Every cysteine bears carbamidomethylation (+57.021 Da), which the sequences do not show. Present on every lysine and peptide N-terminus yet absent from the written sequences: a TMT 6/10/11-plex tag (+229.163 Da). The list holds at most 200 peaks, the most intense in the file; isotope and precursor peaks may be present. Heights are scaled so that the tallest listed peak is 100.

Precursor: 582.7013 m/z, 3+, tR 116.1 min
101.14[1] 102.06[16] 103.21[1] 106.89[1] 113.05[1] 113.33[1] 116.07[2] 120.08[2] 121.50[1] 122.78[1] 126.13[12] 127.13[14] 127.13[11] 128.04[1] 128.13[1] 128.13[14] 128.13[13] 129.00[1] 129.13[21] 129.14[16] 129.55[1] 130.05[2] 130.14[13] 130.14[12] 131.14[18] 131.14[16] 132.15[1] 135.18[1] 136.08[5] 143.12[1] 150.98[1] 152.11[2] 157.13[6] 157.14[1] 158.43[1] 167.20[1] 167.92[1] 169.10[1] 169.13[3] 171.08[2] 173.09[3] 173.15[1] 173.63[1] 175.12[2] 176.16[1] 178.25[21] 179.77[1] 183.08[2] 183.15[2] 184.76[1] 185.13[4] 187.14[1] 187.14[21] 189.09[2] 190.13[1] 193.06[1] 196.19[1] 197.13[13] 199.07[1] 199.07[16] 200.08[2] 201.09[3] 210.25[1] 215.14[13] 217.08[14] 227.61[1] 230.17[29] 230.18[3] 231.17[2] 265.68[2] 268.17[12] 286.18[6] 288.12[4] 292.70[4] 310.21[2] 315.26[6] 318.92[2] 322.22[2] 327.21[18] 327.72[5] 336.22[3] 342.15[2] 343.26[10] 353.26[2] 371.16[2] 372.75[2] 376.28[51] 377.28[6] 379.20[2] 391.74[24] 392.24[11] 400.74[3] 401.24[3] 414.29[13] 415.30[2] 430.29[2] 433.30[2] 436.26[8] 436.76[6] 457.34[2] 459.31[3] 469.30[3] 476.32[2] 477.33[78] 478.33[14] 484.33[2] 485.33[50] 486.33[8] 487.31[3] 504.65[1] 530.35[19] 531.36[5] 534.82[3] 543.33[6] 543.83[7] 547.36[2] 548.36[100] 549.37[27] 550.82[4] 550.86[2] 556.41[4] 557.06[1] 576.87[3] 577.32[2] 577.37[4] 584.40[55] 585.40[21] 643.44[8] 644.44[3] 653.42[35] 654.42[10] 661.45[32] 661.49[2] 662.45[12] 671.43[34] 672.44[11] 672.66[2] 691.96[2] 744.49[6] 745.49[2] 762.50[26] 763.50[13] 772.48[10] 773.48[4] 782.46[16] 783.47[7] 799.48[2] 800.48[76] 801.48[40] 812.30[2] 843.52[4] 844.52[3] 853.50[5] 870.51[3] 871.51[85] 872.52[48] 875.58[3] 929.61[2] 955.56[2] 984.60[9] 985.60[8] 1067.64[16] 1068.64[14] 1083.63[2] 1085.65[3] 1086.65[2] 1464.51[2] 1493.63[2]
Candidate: IAAVSEALTLATK
Estimated probability: 99%
Elemental formula: C73[13C]8H142N16[15N]2O23; Precursor error: +6.7 ppm; Matched intensity: 85%; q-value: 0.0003; Protein's organism: Desulfitobacterium hafniense; Cleavage: one end was not made by the enzyme
Assigned peaks: immonium E = 102.06; reporter ion = 126.13; reporter ion = 127.13; reporter ion = 127.13; reporter ion = 128.13; reporter ion = 128.13; reporter ion = 128.13; reporter ion = 129.13; reporter ion = 129.14; reporter ion = 130.14; reporter ion = 130.14; reporter ion = 131.14; reporter ion = 131.14; reporter ion isotope = 132.15; int AL-CO = 157.13; int AT = 173.09; int EA-H2O = 183.08; int AL = 185.13; int LT-CO = 187.14; int SE-CO = 189.09; int LT-H2O = 197.13; int SE-H2O = 199.07; int SE-H2O isotope = 200.08; int EA = 201.09; int LT = 215.14; int SE = 217.08; cleaved tag = 230.17; cleaved tag isotope = 231.17; y3-H2O++ = 265.68; int ALT-H2O = 268.17; int ALT = 286.18; int SEA = 288.12; a1 = 315.26; y4-H2O++ = 322.22; b1 = 343.26; y5-H2O++ = 372.75; y1 = 376.28; y1 isotope = 377.28; b2 = 414.29; b2 isotope = 415.30; a3 = 457.34; y2-H2O = 459.31; y2 = 477.33; y2 isotope = 478.33; b3 = 485.33; b3 isotope = 486.33; y3-H2O = 530.35; y3-H2O isotope = 531.36; y3 = 548.36; y3 isotope = 549.37; a4 = 556.41; b4 = 584.40; b4 isotope = 585.40; y4-H2O = 643.44; y4-H2O isotope = 644.44; b5-H2O = 653.42; b5-H2O isotope = 654.42; y4 = 661.45; y4 isotope = 662.45; b5 = 671.43; b5 isotope = 672.44; y5-H2O = 744.49; y5-H2O isotope = 745.49; y5 = 762.50; y5 isotope = 763.50; a6 = 772.48; a6 isotope = 773.48; b6-H2O = 782.46; b6-H2O isotope = 783.47; b6 = 800.48; b6 isotope = 801.48; a7 = 843.52; a7 isotope = 844.52; b7-H2O = 853.50; b7 = 871.51; b7 isotope = 872.52; y6 = 875.58; b8 = 984.60; b8 isotope = 985.60; b9-H2O = 1067.64; b9-H2O isotope = 1068.64; b9 = 1085.65; b9 isotope = 1086.65

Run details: Sample source (organism): Desulfitobacterium hafniense DCB-2. The sample: strain: DCB-2; material: cells; extract: OFF-Gel peptide fraction; fraction: 07. Peptides were generated by digestion with trypsin. MS2 spectra: HCD, acquired on Orbitrap Fusion Lumos.